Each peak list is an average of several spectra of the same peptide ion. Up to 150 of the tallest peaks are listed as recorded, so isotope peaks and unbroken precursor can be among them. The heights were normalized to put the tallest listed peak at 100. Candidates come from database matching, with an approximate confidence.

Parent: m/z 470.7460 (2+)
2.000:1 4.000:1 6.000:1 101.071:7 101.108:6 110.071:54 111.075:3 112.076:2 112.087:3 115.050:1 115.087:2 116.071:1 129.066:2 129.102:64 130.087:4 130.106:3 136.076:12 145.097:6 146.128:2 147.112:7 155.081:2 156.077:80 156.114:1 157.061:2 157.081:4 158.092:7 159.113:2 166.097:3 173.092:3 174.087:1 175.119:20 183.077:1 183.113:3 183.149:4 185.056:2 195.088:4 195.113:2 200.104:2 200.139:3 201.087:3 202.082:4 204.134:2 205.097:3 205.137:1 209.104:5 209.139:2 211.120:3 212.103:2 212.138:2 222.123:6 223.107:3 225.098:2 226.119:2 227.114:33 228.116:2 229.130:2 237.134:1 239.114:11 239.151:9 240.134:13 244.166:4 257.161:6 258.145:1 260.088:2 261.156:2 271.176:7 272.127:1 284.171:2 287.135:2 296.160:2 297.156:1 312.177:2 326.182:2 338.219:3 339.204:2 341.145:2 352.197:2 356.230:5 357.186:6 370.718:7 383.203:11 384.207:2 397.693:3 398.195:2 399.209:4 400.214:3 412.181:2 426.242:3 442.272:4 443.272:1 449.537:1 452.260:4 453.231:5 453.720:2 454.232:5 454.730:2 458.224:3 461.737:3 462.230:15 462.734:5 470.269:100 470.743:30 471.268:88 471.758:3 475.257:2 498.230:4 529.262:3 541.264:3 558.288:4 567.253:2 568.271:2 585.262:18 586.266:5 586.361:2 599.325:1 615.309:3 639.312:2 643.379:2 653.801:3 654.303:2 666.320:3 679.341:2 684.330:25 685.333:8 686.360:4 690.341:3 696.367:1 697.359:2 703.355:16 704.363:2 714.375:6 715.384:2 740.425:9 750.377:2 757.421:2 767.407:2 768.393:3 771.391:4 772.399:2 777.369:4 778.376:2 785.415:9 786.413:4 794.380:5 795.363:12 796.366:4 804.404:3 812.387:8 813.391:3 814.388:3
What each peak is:
mz,ion
156.077,y1 +H
227.114,y2 +A
326.182,y3 +V
383.203,y4 +G
498.230,y5 +D
585.262,y6 +S
684.330,y7 +V
812.387,y8 +Q
257.161,b2 +KQ
356.230,b3 +V
558.288,b5 +SD
615.309,b6 +G
714.375,b7 +V
785.415,b8 +A
209.104,y2-H2O
567.253,y6-H2O
666.320,y7-H2O
794.380,y8-H2O
795.363,y8-NH3
397.693,y8-H2O^2+
239.151,b2-H2O
240.134,b2-NH3
338.219,b3-H2O
339.204,b3-NH3
541.264,b5-NH3
696.367,b7-H2O
767.407,b8-H2O
768.393,b8-NH3
101.108,a1
757.421,a8
461.737,p-H2O^2+
462.230,p-NH3^2+
470.743,p^2+
260.088,internal SDG
272.127,internal DGV
101.071,imm(Q)
110.071,imm(H)
111.075,imm(H) iso1
157.081,y1 iso1
228.116,y2 iso1
384.207,y4 iso1
398.195,y8-H2O^2+ iso1
462.734,p-NH3^2+ iso1
586.266,y6 iso1
685.333,y7 iso1
715.384,b7 iso1
786.413,b8 iso1
796.366,y8-NH3 iso1
813.391,y8 iso1
814.388,y8 iso2
Top hit: KQVSDGVAH
ID confidence: secure
Other candidates: none
Mods: none
Calculated monoisotopic mass: 939.4774 Da
Source protein: Small ribosomal subunit protein uS11 (rpsK, P0A7R9)
Species: Escherichia coli

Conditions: This one is from Escherichia coli. Fragmentation = HCD.